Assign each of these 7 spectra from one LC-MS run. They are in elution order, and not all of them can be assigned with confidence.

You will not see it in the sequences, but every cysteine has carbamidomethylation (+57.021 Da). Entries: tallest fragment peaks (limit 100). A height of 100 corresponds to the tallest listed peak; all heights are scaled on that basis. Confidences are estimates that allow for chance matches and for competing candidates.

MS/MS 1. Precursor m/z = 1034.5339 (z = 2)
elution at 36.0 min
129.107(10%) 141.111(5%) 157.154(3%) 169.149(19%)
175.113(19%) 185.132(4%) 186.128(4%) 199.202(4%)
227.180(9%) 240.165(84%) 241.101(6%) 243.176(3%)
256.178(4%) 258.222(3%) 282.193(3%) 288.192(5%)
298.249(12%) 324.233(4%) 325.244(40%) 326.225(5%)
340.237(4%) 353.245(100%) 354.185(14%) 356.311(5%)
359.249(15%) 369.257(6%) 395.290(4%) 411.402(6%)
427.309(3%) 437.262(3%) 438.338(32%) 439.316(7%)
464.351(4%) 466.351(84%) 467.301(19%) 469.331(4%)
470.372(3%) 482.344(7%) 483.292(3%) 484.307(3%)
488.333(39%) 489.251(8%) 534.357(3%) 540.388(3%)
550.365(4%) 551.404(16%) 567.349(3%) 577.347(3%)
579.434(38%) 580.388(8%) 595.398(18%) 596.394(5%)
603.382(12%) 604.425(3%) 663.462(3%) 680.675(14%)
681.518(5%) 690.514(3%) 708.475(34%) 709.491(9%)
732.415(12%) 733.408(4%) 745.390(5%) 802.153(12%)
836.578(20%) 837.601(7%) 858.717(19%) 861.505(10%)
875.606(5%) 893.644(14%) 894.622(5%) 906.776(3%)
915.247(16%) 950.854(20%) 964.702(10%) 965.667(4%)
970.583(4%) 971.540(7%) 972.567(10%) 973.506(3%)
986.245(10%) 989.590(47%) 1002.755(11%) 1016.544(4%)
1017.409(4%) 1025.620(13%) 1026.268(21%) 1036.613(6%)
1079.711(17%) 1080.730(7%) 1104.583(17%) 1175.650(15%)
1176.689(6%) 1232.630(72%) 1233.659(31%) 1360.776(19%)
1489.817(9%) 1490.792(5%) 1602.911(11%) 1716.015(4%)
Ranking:
#1 PAALLLEKGADQEEDEALR [60%]
Ion assignments: -

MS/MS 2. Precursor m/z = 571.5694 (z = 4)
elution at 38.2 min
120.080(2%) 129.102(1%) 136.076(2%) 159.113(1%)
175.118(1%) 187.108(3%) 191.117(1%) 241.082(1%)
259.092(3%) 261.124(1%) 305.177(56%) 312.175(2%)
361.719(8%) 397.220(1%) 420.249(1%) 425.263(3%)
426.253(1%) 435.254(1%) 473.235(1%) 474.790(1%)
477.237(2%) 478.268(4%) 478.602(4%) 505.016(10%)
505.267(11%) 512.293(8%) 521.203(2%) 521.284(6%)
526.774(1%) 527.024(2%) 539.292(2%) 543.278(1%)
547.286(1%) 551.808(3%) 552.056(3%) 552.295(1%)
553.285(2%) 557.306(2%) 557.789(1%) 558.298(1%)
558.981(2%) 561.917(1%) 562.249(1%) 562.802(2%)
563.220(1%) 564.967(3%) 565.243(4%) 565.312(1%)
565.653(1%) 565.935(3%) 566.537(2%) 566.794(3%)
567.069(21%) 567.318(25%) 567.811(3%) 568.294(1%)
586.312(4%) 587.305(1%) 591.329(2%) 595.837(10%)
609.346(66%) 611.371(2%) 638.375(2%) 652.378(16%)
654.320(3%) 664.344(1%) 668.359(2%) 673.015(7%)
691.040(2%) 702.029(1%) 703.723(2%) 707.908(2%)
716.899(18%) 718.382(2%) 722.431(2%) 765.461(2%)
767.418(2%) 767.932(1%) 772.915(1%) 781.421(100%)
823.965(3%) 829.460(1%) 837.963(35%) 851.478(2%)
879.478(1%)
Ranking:
#1 LRVLELSHNQIEELPSLHR [99%]
Backbone bonds with an ion: 11 of 18
Ion assignments:
ion	m/z
y1	175.118
internal-EE-H2O	241.082
internal-EE	259.092
y5++	305.177
y2	312.175
y6++	361.719
y3	425.263
b11+++	435.254
b8++	474.790
b12+++	478.268
b12+++ M+1	478.602
y4	512.293
b13+++	521.284
y14+++	558.298
b14+++	558.981
precursor-H2O++++	567.069
precursor-NH3++++	567.318
b15+++	591.329
b10++	595.837
y5	609.346
b11++	652.378
y11++	668.359
b18+++	703.723
b12++	716.899
y6	722.431
b13-NH3++	772.915
b13++	781.421
b14-NH3++	829.460
b14++	837.963
y7	851.478

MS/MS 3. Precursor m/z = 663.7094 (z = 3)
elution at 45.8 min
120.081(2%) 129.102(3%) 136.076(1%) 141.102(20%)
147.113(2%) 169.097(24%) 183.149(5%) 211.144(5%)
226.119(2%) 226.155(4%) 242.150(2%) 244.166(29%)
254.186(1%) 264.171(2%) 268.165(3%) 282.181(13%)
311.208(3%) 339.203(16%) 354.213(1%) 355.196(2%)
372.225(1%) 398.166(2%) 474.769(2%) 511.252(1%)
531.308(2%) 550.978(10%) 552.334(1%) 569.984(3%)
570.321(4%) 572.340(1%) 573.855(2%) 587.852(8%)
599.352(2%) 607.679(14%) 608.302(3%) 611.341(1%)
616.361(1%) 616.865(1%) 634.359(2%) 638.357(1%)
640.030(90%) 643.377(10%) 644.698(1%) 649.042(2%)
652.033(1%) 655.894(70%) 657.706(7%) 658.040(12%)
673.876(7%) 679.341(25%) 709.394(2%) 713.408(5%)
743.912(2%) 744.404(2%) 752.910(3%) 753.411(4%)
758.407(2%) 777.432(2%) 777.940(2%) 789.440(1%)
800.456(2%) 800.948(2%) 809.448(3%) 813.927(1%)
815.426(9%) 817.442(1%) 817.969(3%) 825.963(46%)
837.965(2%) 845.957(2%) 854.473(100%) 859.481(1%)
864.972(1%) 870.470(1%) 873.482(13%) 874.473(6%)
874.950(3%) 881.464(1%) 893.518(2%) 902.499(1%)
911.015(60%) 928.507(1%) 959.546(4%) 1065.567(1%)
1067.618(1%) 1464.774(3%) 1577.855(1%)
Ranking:
#1 APLGPQDLRLLGDASLQPK [99%]
Backbone bonds with an ion: 18 of 18
Ion assignments:
ion	m/z
y1-H2O	129.102
a2	141.102
y1	147.113
b2	169.097
internal-PL-CO	183.149
internal-PL	211.144
internal-PQ	226.119
y2-H2O	226.155
internal-LQ	242.150
y2	244.166
a3	254.186
b3-H2O	264.171
internal-PLG	268.165
b3	282.181
a4	311.208
b4	339.203
y3-H2O	354.213
y3-NH3	355.196
y3	372.225
internal-GPQD	398.166
b9++	474.769
b10++	531.308
y16+++	569.984
y16+++ M+1	570.321
y5	572.340
b11++	587.852
y11++	599.352
y17+++	607.679
internal-PLGPQD	608.302
b12++	616.361
b12++ M+1	616.865
y18+++	640.030
y6	643.377
y12++	655.894
precursor-H2O+++	657.706
precursor-NH3+++	658.040
b13++	673.876
b7	679.341
b14++	709.394
y13++	713.408
b15-H2O++	743.912
b15-NH3++	744.404
b15++	752.910
b15++ M+1	753.411
y7	758.407
y14++	777.432
y14++ M+1	777.940
b16++	809.448
y8	815.426
y15-NH3++	817.442
y15++	825.963
y16-NH3++	845.957
y16++	854.473
b17-NH3++	864.972
b17++	873.482
y17-NH3++	902.499
y17++	911.015
y9	928.507
y18++	959.546

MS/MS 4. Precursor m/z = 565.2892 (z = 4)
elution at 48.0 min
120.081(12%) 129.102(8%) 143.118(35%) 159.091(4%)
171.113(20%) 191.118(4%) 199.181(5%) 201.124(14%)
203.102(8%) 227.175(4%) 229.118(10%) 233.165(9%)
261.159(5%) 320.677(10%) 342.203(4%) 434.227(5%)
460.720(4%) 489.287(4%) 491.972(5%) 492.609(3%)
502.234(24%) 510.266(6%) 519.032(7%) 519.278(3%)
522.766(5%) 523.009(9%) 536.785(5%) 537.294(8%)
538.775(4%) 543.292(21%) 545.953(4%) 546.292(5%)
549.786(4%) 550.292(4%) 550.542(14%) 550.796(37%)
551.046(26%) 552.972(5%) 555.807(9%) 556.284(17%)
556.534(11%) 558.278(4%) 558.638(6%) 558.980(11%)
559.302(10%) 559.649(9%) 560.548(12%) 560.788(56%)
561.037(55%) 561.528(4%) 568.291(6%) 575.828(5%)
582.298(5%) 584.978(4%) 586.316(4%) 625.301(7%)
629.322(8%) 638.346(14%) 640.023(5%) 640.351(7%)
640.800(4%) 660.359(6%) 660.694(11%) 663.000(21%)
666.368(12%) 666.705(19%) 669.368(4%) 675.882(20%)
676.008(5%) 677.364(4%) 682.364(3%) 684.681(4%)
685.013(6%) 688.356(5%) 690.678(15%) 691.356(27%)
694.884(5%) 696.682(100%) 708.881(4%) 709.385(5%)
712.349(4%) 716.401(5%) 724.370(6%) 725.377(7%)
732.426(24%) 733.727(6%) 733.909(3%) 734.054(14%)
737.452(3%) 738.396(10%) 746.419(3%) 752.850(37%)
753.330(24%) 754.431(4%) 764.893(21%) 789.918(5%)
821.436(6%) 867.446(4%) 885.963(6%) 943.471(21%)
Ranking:
#1 AVTTDELFGFIHHATREWK [90%]
Backbone bonds with an ion: 7 of 18
Ion assignments:
ion	m/z
immonium F	120.081
y1-H2O	129.102
a2	143.118
immonium W	159.091
b2	171.113
y12+++	510.266
y17++++	522.766
precursor-H2O++++	560.788
precursor-NH3++++	561.037
y15+++	629.322
y16+++	663.000
y11++	691.356
y17+++	696.682
b7-H2O	712.349
y12++	764.893
y13++	821.436
y14++	885.963
y15++	943.471

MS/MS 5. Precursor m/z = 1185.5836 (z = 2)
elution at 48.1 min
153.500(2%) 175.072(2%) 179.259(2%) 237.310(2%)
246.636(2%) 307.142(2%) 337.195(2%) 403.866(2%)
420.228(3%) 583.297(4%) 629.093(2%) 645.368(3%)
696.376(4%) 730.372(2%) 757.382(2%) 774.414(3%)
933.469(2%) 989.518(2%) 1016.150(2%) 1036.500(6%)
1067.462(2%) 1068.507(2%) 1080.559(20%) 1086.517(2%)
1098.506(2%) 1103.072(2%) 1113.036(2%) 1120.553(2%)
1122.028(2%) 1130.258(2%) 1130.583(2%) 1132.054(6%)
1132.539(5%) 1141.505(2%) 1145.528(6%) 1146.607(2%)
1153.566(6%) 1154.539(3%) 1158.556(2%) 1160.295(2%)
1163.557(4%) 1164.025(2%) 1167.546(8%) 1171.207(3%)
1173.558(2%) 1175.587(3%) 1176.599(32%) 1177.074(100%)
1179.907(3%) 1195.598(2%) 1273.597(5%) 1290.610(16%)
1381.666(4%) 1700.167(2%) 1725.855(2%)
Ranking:
#1 QAVFAKESQWDPTWLYLCK [99%]
Backbone bonds with an ion: 10 of 18
Ion assignments:
ion	m/z
y2	307.142
y3	420.228
y4	583.297
b6	645.368
y5	696.376
b7-NH3	757.382
b7	774.414
b9	989.518
y16++	1036.500
y8	1080.559
y18-NH3++	1113.036
b10-NH3	1158.556
b10	1175.587
precursor-NH3++	1177.074
y9	1195.598
b11-NH3	1273.597
b11	1290.610
y10	1381.666

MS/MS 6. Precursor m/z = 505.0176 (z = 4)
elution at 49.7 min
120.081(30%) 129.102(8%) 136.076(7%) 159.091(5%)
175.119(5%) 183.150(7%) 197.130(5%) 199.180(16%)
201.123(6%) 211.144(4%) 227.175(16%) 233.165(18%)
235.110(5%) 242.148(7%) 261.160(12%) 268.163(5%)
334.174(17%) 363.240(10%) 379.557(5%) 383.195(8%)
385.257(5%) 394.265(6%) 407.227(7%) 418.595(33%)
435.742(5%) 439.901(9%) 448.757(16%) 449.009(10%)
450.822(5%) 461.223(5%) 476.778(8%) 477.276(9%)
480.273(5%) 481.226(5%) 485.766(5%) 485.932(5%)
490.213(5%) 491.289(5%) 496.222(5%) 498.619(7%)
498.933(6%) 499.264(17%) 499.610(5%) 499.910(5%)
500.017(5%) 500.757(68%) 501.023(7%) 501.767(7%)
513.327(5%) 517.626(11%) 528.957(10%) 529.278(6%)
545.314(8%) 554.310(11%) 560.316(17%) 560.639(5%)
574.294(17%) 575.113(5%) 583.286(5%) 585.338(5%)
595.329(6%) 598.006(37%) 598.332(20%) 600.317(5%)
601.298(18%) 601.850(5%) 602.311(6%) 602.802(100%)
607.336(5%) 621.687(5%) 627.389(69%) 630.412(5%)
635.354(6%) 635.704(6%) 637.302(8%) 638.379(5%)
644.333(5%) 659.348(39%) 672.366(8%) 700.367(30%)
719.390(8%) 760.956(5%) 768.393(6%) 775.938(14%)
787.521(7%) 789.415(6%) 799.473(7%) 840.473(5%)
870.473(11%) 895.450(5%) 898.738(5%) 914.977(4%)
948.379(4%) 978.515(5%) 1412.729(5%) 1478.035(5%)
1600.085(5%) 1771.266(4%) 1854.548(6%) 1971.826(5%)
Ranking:
#1 FDGLPAVLGFPGFSSGRHR [90%]
Backbone bonds with an ion: 7 of 18
Ion assignments:
ion	m/z
immonium F	120.081
y1	175.119
a2	235.110
y9+++	334.174
y10+++	383.195
y12+++	439.901
y9++	500.757
y15+++	528.957
y10++	574.294
b6-H2O	583.286
internal-PAVLGF	585.338
b6	601.298
y11++	602.802
y12++	659.348
b7	700.367
b9	870.473

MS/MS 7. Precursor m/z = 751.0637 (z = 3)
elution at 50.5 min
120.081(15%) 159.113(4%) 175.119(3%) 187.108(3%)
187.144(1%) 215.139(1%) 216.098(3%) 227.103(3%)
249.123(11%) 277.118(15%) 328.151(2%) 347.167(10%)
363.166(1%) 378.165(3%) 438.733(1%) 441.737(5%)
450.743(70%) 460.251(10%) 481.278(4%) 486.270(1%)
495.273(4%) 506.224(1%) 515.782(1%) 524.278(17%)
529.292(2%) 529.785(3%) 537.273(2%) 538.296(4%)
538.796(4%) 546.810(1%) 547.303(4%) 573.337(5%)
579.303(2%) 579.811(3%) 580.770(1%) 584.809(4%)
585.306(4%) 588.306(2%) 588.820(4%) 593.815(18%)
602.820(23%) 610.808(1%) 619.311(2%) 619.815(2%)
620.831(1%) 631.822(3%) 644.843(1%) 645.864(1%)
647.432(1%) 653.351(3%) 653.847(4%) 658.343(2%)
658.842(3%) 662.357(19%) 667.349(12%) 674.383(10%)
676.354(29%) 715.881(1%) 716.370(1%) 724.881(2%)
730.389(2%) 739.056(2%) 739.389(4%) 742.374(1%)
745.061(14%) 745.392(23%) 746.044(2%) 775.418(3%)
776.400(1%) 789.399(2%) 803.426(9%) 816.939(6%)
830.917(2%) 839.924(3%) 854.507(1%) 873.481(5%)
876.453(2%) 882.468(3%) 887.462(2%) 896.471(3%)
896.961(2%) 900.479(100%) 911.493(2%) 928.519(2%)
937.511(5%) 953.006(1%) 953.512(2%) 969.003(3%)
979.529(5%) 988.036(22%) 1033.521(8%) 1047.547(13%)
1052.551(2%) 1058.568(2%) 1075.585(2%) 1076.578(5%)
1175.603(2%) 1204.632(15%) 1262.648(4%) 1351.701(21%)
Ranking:
#1 FETQLRTLSQFPETLLGDR [99%]
Backbone bonds with an ion: 16 of 18
Ion assignments:
ion	m/z
immonium F	120.081
y1	175.119
internal-TL-CO	187.144
internal-TL	215.139
internal-SQ	216.098
internal-PE	227.103
a2	249.123
b2	277.118
internal-PET	328.151
y3	347.167
internal-SQF	363.166
b3	378.165
b7++	438.733
y8-H2O++	441.737
y8++	450.743
y4	460.251
b8-H2O++	486.270
b8++	495.273
b4	506.224
y9++	524.278
b9-H2O++	529.785
b9++	538.796
y5	573.337
y10-H2O++	579.303
y10++	588.306
b10-H2O++	593.815
b10++	602.820
b5	619.311
y11++	631.822
b11-H2O++	667.349
y6	674.383
b11++	676.354
b12-H2O++	715.881
b12-NH3++	716.370
b12++	724.881
precursor-H2O+++	745.061
precursor-NH3+++	745.392
b13++	789.399
y7	803.426
y14++	816.939
b14-H2O++	830.917
b14++	839.924
y15++	873.481
b7	876.453
y8-H2O	882.468
b15-H2O++	887.462
b15++	896.471
y8	900.479
y16++	937.511
b16++	953.006
b16++ M+1	953.512
y17-NH3++	979.529
y17++	988.036
y9	1047.547
y18++	1052.551
b9-H2O	1058.568
b9	1076.578
y10	1175.603
b10	1204.632
y11	1262.648
b11	1351.701

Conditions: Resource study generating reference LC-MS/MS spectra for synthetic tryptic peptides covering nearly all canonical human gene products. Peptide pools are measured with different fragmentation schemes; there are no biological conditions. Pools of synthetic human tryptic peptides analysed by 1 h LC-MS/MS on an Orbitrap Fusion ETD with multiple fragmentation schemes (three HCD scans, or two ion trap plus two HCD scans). Recorded for this sample: run type: standard. Tandem mass spectra were obtained by HCD. The sample consists of synthetic peptides.